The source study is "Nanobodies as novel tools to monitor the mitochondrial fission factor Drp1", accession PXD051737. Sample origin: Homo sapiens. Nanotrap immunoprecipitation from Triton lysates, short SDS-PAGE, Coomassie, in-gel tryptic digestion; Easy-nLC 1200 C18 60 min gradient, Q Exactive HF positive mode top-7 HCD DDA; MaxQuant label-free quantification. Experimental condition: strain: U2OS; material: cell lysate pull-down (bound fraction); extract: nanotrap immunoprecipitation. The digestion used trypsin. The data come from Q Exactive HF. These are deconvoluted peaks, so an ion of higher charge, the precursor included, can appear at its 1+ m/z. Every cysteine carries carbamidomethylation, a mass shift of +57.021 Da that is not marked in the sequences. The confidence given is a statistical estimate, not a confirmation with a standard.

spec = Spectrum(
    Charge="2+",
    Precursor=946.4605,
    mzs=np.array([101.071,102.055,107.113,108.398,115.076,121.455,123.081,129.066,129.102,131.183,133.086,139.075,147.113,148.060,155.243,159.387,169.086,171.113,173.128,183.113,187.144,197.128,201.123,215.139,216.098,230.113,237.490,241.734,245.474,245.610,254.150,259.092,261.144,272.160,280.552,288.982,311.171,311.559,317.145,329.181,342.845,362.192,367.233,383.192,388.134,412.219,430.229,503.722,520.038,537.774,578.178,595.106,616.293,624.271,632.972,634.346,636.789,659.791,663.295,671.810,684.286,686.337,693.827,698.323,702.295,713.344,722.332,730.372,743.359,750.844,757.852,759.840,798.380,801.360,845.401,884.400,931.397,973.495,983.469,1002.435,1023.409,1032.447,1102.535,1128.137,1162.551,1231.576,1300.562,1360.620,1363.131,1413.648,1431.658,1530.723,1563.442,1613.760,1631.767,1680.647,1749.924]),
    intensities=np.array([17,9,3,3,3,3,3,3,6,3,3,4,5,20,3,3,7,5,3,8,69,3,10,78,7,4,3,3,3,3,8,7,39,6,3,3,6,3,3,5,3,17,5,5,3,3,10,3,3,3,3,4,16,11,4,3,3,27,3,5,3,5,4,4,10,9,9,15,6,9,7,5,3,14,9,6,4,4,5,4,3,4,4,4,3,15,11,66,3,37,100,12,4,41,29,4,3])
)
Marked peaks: 148.060 y1, 261.144 y2, 362.192 y3, 1162.551 y10, 201.123 b2, 329.181 b3, 430.229 b4, 730.372 b7, 845.401 b8, 973.495 b9, 1102.535 b10, 1231.576 b11, 616.293 b11^2, 1360.620 b12, 1431.658 b13, 1530.723 b14, 1631.767 b15, 183.113 b2-H2O, 311.171 b3-H2O, 412.219 b4-H2O, 713.344 b7-NH3, 671.810 b12-H2O^2, 1413.648 b13-H2O, 1613.760 b15-H2O, 173.128 a2, 171.113 internal AV, 187.144 internal TI-CO, 197.128 internal TI-H2O, 215.139 internal TI, 216.098 internal SQ, 230.113 internal QT, 254.150 internal AVT-H2O, 259.092 internal EE, 272.160 internal AVT, 317.145 internal SQT, 388.134 internal EEE, 101.071 immonium Q, 102.055 immonium E
Candidate: LSQTSNVDKEEEAVTIE - very high
Calculated monoisotopic mass: 1890.9058 Da; Explained intensity: 71%; From protein: Proliferating cell nuclear antigen (PCNA, P12004); Protein positions: 182-198; Species: Homo sapiens